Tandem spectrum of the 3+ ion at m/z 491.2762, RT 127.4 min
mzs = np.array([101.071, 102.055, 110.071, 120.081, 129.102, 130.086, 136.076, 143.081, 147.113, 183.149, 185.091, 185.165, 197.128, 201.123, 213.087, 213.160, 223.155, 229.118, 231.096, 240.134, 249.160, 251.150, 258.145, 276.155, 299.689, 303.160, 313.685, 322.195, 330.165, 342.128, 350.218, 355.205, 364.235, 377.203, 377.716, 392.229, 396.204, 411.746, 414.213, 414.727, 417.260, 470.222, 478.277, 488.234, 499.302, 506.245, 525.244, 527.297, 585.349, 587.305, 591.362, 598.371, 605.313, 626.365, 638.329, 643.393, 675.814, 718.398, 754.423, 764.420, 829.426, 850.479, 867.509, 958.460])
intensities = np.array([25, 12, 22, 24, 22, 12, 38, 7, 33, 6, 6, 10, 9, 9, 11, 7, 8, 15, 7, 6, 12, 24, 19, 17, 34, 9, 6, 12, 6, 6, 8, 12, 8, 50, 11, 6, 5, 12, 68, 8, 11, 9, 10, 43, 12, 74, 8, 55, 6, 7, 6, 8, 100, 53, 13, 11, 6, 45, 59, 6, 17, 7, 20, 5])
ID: YIHLVQIVETEK
Confidence: 99%
PTMs: none
Chemical formula: C68H110N16O20
Calculated monoisotopic mass: 1470.8082 Da
Error: -1.0 ppm
Explained intensity: 82%
Cleavages seen: 9 of 11
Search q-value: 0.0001
From protein: Ras-specific guanine nucleotide-releasing factor 2 (RASGRF2, O14827)
Organism: Homo sapiens
Order taken from the database: Y1-H3
Identified fragments: 605.313 is y5, 506.245 is y4, 414.213 is b3, 754.423 is b6, 527.297 is b4, 626.365 is b5, 377.203 is y3, 718.398 is y6, 488.234 is y4-H2O, 136.076 is Y immonium, 147.113 is y1, 101.071 is Q immonium, 251.150 is internal IH, 129.102 is y1-H2O, 110.071 is H immonium, 867.509 is b7, 258.145 is y2-H2O, 829.426 is y7-NH3, 276.155 is y2, 229.118 is internal VE, 249.160 is a2, 130.086 is y1-NH3, 102.055 is E immonium, 499.302 is a4, 213.087 is internal ET-H2O, 377.716 is b6^2, 185.165 is internal LV-CO, 478.277 is internal HLVQ, 201.123 is internal VE-CO, 303.160 is y5^2, 414.727 is y7-H2O^2, 223.155 is internal IH-CO, 598.371 is a5, 364.235 is internal IHL, 350.218 is internal HLV, 213.160 is internal LV, 231.096 is internal ET, 850.479 is b7-NH3, 587.305 is y5-H2O, 330.165 is internal VET, 313.685 is b5^2, 396.204 is b3-H2O

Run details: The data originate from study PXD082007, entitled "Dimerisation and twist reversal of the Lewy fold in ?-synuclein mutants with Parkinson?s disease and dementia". Organism: Homo sapiens. The sample: material: brain; extract: sarkosyl-insoluble fraction; method: label-free LC-MS/MS, Q Exactive Plus. The sample was digested using trypsin. Dissociation method: HCD.